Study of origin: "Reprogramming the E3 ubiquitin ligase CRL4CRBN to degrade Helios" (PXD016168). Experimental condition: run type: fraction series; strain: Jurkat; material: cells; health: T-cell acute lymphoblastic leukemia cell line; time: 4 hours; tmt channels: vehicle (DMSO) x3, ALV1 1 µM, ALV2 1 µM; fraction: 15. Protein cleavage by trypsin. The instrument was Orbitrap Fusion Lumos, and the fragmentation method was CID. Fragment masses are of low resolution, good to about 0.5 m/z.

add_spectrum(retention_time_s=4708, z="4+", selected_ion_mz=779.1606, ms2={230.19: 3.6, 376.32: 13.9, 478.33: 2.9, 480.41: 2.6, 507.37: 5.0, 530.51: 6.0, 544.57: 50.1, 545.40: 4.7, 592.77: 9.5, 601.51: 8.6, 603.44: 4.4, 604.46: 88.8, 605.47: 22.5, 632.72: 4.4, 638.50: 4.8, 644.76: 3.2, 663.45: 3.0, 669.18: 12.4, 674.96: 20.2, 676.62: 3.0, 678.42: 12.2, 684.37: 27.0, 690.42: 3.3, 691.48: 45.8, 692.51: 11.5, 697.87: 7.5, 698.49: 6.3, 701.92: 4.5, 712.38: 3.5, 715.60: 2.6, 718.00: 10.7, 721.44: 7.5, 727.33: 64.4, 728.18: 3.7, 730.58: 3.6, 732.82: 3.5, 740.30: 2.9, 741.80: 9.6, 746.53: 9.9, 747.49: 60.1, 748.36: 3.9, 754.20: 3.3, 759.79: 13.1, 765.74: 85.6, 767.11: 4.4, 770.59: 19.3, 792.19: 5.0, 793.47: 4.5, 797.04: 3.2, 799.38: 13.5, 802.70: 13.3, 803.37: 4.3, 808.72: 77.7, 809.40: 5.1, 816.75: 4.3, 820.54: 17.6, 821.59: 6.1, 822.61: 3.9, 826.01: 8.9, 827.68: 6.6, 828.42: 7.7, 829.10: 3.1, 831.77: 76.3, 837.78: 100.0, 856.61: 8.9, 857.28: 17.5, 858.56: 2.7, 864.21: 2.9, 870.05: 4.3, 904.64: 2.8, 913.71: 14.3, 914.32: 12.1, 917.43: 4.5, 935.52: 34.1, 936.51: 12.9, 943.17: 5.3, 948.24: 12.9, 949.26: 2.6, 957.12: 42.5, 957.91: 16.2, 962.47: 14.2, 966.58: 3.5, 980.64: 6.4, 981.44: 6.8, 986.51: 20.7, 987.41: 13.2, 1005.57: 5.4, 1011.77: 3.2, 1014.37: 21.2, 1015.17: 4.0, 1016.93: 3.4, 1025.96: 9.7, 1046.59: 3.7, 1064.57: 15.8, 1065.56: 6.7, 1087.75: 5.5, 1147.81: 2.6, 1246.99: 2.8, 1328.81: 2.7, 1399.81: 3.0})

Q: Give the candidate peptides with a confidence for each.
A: (+229.16)-PAFGQK(+229.16)PPLSTENSHEDESPMK(+229.16) (confidence 0.99)

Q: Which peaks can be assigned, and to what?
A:
376.32,y1
507.37,y2
544.57,b6++
601.51,y8++
604.46,y3
605.47,y3 isotope
684.37,b15+++
691.48,y4
692.51,y4 isotope
701.92,y10++
727.33,b16+++
730.58,b5
741.80,b10++
765.74,b17+++
792.19,b11++
808.72,b18+++
820.54,y5
821.59,y5 isotope
837.78,b19+++
856.61,b12++
913.71,b13++
935.52,y6
936.51,y6 isotope
948.24,b14-H2O++
957.12,b14++
1014.37,y16++
1025.96,b15++
1046.59,y7-H2O
1064.57,y7
1065.56,y7 isotope
1087.75,b6
1147.81,b17++

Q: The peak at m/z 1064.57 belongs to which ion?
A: Peak m/z 1064.57 -> y7: the last 7 residues (EDESPMK), charge 1+.